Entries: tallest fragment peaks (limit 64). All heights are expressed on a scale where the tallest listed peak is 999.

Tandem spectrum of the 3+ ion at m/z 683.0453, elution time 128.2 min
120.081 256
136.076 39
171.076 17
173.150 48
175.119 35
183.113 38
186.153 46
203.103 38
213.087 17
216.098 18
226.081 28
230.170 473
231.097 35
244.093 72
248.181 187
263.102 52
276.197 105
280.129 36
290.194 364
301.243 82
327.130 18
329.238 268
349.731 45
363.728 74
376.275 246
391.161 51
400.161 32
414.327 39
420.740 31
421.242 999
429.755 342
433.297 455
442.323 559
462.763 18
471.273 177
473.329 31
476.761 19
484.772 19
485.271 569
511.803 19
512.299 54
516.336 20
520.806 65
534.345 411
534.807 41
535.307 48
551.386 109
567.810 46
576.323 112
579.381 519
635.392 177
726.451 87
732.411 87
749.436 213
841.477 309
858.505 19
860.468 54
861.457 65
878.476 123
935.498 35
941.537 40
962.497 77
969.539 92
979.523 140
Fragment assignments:
mz,ion
376.275,y1
433.297,y2
534.345,y3
635.392,y4
749.436,y5
878.476,y6
979.523,y7
329.238,b1
442.323,b2
579.381,b3
290.194,b3++
726.451,b4
363.728,b4++
841.477,b5
421.242,b5++
969.539,b6
485.271,b6++
534.807,b7++
516.336,y3-H2O
732.411,y5-NH3
860.468,y6-H2O
861.457,y6-NH3
962.497,y7-NH3
476.761,b6-NH3++
576.323,b8-H2O++
301.243,a1
414.327,a2
551.386,a3
941.537,a6
203.103,internal TT
213.087,internal TE-H2O
216.098,internal NT
231.097,internal TE
244.093,internal DQ
263.102,internal FD
391.161,internal FDQ
400.161,internal HFD
120.081,F immonium
230.170,tag ion
535.307,b7++ M+1
Best hit: [TMT6plex]-VLHFDQVTENTTGK[TMT6plex] (confidence 0.99)
Mods: a TMT 6/10/11-plex tag on the N-terminus and a TMT 6/10/11-plex tag on K14; Theoretical neutral mass: 2046.1151 Da; Mass error: -0.5 ppm; Intensity explained: 83%; Species: Homo sapiens; Measured neutral mass: 2046.114 Da

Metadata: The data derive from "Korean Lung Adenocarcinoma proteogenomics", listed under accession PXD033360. The biological material was derived from Homo sapiens. Sample details: material: lung tissue; clinical group: never-smoker lung adenocarcinoma without EGFR or ALK alteration; extract: tryptic peptides, high-pH reversed-phase fraction, global proteome; fraction: 2. Digested with trypsin. Recorded with HCD fragmentation (instrument: Q Exactive).